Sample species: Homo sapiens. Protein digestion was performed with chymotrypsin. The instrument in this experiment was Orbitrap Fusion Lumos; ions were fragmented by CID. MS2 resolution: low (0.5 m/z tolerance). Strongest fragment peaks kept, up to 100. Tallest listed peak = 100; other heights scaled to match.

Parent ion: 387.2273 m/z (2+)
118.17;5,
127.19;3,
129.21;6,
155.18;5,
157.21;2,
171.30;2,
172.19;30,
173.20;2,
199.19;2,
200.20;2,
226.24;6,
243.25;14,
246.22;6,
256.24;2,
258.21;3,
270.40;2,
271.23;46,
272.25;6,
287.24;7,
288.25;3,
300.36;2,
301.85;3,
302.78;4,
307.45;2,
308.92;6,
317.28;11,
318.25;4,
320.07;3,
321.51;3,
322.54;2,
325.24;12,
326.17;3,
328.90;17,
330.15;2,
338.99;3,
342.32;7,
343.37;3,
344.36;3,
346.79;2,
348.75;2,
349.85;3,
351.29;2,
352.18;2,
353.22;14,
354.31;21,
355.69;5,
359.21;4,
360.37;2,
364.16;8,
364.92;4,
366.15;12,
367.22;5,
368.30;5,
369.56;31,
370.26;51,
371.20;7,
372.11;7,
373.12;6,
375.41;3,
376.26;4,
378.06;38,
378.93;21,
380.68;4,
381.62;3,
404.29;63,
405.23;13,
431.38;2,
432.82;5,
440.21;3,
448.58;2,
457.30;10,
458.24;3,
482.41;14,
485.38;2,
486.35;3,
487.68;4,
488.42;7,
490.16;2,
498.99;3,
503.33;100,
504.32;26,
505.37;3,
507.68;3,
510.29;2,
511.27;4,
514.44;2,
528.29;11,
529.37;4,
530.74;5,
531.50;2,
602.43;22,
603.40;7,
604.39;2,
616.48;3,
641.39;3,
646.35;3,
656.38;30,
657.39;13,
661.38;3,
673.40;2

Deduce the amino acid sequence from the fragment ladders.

The precursor m/z of 387.2273 at charge 2+ translates to a neutral mass of 772.440 Da.

Take water plus a proton (19.018) as the start and read the y series from the C-terminus:
y1 118.17: +99.15 = V
y2 246.22: +128.05 = K/Q
y3 317.28: +71.06 = A
y4 404.29: +87.01 = S
y5 503.33: +99.04 = V
y6 602.43: +99.10 = V
MH+ minus the last y ion: 171.02 = a mass that would fit G + N

Take a proton (1.007) as the start and read the b series from the N-terminus:
b2 172.19: +171.18 = a mass that would fit G + N
b3 271.23: +99.04 = V
b4 370.26: +99.03 = V
b5 457.30: +87.04 = S
b6 528.29: +70.99 = A
b7 656.38: +128.09 = K/Q
The whole peptide (MH+ - H2O) lies 99.06 above the last b ion, matching V

The steps fix (171.18 Da)VVSA(K/Q)V, where a mass stands for residues that they leave open.

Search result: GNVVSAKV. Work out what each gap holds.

The gap of 171.18 is GN, calculated 171.064.
Peptide mass: 772.444 Da (calculated).

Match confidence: very strong, 99%
Marked peaks: 118.17: y1; 155.18: b2-17; 172.19: b2; 243.25: a3; 246.22: y2; 271.23: b3; 317.28: y3; 328.90: b7^2+; 353.22: b4-17; 370.26: b4; 371.20: b4 iso1; 378.06: precursor-18^2+; 404.29: y4; 405.23: y4 iso1; 440.21: b5-17; 457.30: b5; 458.24: b5 iso1; 485.38: y5-18; 486.35: y5-17; 503.33: y5; 504.32: y5 iso1; 510.29: b6-18; 511.27: b6-17; 528.29: b6; 529.37: b6 iso1; 602.43: y6; 603.40: y6 iso1; 656.38: b7; 657.39: b7 iso1